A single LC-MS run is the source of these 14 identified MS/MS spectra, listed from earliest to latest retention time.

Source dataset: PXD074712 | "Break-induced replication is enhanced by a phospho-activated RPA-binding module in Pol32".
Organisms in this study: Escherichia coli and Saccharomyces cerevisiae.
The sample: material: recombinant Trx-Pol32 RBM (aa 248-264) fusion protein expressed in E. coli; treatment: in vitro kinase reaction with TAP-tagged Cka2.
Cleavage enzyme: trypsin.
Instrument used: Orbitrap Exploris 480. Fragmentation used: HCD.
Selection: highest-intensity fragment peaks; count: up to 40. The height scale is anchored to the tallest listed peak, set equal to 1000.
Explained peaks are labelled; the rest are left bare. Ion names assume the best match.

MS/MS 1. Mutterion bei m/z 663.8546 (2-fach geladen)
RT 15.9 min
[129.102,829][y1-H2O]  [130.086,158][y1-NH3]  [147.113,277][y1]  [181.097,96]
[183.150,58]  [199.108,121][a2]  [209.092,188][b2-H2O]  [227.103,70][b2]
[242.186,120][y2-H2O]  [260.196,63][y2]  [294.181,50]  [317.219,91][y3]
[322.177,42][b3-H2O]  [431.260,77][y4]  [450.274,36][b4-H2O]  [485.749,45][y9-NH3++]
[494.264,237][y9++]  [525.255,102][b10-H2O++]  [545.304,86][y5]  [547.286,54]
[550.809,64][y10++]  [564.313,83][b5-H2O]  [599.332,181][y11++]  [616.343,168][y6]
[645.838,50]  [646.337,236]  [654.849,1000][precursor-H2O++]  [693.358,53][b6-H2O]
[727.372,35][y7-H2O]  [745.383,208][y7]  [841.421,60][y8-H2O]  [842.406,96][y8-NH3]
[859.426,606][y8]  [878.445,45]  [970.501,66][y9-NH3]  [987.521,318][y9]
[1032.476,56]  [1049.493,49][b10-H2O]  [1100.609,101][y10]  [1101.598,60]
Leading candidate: EPIKNEANNGLK - 0.99
Modifications: none
Theoretical neutral mass: 1325.6939 Da
Bonds covered: 11 of 11
Protein's organism: Escherichia coli
Observed mass: 1325.695 Da
Order taken from the database: none

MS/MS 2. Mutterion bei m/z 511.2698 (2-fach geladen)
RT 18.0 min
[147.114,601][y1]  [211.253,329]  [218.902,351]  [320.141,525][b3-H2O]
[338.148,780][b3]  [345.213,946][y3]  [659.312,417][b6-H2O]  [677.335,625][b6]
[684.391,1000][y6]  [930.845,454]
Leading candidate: EAHPEIPTK - 0.90
Modifications: none
Theoretical neutral mass: 1020.5240 Da
Bonds covered: 3 of 8
Protein's organism: Escherichia coli
Observed mass: 1020.525 Da
Order taken from the database: E1-H3, P4-I6, P7-T8

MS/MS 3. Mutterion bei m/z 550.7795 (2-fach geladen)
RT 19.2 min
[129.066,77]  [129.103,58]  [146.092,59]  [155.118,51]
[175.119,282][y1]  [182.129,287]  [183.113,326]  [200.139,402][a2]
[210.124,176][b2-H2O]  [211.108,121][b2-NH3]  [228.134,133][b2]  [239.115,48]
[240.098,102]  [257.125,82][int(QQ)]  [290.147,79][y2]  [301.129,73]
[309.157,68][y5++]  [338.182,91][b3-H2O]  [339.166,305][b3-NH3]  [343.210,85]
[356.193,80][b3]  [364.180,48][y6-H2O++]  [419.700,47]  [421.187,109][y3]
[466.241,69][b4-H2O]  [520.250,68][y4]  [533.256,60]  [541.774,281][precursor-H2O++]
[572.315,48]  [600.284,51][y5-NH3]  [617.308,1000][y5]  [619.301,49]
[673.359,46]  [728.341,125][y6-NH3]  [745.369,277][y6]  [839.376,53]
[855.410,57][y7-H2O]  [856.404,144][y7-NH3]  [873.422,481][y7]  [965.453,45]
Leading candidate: QVQQPVMDR - 0.99
Modifications: none
Theoretical neutral mass: 1099.5444 Da
Bonds covered: 7 of 8
Protein's organism: Escherichia coli
Observed mass: 1099.544 Da
Order taken from the database: Q1-V2

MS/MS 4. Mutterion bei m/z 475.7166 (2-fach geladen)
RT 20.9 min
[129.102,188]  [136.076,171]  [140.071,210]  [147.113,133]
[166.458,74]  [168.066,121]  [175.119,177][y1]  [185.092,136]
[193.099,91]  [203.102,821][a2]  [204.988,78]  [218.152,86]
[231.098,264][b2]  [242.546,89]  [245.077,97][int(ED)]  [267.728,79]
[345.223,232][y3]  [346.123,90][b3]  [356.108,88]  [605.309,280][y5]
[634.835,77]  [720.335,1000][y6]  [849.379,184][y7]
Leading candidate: TEDEMGLR - 0.99
Modifications: none
Theoretical neutral mass: 949.4175 Da
Bonds covered: 5 of 7
Protein's organism: Escherichia coli
Observed mass: 949.419 Da
Order taken from the database: E4-M5, G6-L7

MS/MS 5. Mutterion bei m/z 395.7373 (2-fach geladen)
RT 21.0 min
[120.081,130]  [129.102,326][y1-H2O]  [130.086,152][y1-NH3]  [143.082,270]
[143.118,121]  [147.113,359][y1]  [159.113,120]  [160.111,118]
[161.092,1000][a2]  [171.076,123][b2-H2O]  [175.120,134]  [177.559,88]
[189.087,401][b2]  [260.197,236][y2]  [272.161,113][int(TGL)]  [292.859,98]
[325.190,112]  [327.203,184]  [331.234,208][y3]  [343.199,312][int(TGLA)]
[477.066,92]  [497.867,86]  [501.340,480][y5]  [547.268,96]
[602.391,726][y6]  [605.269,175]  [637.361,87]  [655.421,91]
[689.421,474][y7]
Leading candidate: TSTGLALK - 0.99
Modifications: none
Theoretical neutral mass: 789.4596 Da
Bonds covered: 6 of 7
Protein's organism: Escherichia coli
Observed mass: 789.460 Da
Order taken from the database: G4-L5

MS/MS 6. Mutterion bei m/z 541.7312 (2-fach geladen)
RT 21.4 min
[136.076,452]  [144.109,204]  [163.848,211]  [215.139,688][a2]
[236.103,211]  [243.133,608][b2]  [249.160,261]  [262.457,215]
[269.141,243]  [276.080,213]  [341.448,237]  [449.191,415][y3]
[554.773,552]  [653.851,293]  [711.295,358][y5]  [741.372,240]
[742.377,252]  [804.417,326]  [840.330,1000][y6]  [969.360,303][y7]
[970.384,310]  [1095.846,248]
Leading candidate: LEEFDNC(+57.02)R - 0.99
Modifications: carbamidomethylation on C7
Theoretical neutral mass: 1081.4499 Da
Bonds covered: 4 of 7
Protein's organism: Escherichia coli
Observed mass: 1081.448 Da
Order taken from the database: F4-D5, N6-R8

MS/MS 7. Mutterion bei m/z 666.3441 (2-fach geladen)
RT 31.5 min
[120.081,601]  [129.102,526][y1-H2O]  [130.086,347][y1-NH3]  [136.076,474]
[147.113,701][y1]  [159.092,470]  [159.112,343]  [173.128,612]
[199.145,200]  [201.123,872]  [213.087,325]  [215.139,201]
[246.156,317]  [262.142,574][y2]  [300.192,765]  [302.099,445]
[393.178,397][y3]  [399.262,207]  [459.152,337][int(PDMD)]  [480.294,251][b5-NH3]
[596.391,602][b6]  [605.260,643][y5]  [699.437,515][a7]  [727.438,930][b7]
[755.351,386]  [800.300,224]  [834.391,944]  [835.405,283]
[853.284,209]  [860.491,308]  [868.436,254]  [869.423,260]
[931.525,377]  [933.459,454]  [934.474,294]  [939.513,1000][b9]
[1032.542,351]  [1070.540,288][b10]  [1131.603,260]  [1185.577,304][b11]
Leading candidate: RGVLAVMPDMDK - 0.90
Modifications: none
Theoretical neutral mass: 1330.6737 Da
Bonds covered: 5 of 11
Protein's organism: Escherichia coli
Observed mass: 1330.674 Da
Order taken from the database: R1-V6, P8-D9

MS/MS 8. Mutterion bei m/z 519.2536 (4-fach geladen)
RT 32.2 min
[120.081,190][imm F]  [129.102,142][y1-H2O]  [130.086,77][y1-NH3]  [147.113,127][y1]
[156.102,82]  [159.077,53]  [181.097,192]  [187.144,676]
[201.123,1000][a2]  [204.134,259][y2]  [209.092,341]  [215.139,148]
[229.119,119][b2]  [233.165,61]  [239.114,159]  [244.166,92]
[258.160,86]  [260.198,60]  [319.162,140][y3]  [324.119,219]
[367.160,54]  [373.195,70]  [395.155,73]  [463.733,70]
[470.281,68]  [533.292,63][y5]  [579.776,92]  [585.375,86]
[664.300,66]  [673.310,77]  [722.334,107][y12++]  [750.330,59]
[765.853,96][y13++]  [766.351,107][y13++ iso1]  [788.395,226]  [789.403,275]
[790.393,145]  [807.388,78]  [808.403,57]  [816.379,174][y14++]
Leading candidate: DITLTSTC(+57.02)EHHFVTIDGK - 0.90
Modifications: carbamidomethylation on C8
Theoretical neutral mass: 2072.9837 Da
Bonds covered: 8 of 17
Protein's organism: Escherichia coli
Observed mass: 2072.985 Da
Order taken from the database: D1-I2, T3-L4, T7-V13, T14-I15

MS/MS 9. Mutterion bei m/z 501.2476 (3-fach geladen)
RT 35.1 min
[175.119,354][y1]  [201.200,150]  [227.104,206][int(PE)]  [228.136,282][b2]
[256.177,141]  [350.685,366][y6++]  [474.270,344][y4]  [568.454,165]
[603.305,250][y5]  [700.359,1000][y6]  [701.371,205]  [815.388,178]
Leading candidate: LNVETNMPEALDR - 0.90
Modifications: none
Theoretical neutral mass: 1500.7242 Da
Bonds covered: 5 of 12
Protein's organism: Escherichia coli
Observed mass: 1500.721 Da
Order taken from the database: L1-N2, V3-M7, A10-D12

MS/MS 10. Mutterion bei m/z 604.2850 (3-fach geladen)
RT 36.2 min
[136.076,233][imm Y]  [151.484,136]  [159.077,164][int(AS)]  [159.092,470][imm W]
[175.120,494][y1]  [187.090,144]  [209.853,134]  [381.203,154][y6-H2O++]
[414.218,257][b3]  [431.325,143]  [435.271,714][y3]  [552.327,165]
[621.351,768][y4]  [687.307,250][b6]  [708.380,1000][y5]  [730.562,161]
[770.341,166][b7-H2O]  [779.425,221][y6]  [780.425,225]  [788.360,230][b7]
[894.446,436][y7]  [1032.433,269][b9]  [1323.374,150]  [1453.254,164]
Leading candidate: IYHSGETEDASWFLR - 0.99
Modifications: none
Theoretical neutral mass: 1809.8322 Da
Bonds covered: 9 of 14
Protein's organism: Escherichia coli
Observed mass: 1809.833 Da
Order taken from the database: I1-H3, S4-E6, F13-L14

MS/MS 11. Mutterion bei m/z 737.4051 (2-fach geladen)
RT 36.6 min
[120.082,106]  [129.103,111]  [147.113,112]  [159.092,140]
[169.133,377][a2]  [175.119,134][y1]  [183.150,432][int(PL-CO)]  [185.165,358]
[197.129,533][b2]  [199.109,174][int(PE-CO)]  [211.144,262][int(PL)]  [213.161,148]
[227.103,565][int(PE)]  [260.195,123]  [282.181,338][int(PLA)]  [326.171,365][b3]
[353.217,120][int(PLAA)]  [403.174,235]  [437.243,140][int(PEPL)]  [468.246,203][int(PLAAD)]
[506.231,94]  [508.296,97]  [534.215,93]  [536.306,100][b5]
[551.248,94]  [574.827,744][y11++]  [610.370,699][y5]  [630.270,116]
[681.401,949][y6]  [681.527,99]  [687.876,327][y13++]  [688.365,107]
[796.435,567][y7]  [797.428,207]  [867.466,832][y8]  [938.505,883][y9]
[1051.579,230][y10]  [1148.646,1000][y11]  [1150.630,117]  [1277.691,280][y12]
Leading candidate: VPEPLAADAPPQLR - 0.99
Modifications: none
Theoretical neutral mass: 1472.7987 Da
Bonds covered: 10 of 13
Protein's organism: Escherichia coli
Observed mass: 1472.796 Da
Order taken from the database: P10-L13

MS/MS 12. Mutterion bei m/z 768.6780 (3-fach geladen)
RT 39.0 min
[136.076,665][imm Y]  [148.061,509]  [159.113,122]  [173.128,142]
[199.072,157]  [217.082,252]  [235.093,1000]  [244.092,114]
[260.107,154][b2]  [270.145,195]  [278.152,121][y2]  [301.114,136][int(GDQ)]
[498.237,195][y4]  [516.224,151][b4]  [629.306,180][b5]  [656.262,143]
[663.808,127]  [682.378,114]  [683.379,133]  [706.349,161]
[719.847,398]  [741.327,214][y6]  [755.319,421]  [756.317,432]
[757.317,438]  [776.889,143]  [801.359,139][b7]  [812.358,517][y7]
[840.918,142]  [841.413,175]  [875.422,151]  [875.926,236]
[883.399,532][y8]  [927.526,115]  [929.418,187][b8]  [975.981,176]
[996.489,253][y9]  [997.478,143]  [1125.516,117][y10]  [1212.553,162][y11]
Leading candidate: MQQQLGDQYSELAANEGYMK - 0.99
Modifications: none
Theoretical neutral mass: 2303.0198 Da
Bonds covered: 13 of 19
Protein's organism: Escherichia coli
Observed mass: 2303.012 Da
Order taken from the database: M1-Q2, G6-D7, N15-E16, G17-Y18, M19-K20

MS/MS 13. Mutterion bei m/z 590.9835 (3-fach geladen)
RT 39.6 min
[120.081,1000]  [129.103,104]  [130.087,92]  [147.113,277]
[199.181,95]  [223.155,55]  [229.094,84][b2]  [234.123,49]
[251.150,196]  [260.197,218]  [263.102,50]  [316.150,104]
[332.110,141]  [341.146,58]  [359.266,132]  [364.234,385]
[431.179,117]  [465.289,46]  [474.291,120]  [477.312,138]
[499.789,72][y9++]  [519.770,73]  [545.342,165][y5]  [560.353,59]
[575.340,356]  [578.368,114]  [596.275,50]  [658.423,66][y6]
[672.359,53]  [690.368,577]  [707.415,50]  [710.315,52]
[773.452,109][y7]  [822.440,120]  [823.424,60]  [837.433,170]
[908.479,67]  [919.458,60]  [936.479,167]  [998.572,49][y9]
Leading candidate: NNLSVSASPQDIGVLTR - 0.90
Modifications: none
Theoretical neutral mass: 1769.9272 Da
Bonds covered: 5 of 16
Protein's organism: Escherichia coli
Observed mass: 1769.929 Da
Order taken from the database: L3-S8, P9-Q10, G13-R17

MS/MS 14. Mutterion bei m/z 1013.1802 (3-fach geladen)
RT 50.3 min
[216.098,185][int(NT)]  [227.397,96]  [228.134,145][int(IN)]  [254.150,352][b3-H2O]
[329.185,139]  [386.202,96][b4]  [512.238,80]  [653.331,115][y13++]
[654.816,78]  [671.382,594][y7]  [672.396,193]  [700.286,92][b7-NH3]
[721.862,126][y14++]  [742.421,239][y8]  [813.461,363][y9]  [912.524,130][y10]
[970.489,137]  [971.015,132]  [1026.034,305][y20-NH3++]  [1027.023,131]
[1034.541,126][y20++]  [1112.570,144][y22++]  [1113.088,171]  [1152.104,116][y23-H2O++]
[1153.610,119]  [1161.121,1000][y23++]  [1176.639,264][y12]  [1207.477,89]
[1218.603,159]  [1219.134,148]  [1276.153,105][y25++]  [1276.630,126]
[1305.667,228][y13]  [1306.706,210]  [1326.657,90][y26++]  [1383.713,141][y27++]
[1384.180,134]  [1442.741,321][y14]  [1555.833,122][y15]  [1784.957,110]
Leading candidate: ASINTDDPGVQGVDIIHEYTVAAPAAGLSR - 0.90
Modifications: none
Theoretical neutral mass: 3036.5152 Da
Bonds covered: 14 of 29
Protein's organism: Escherichia coli
Observed mass: 3036.519 Da
Order taken from the database: A1-I3, G9-V10, Q11-I15, Y19-T20, P24-R30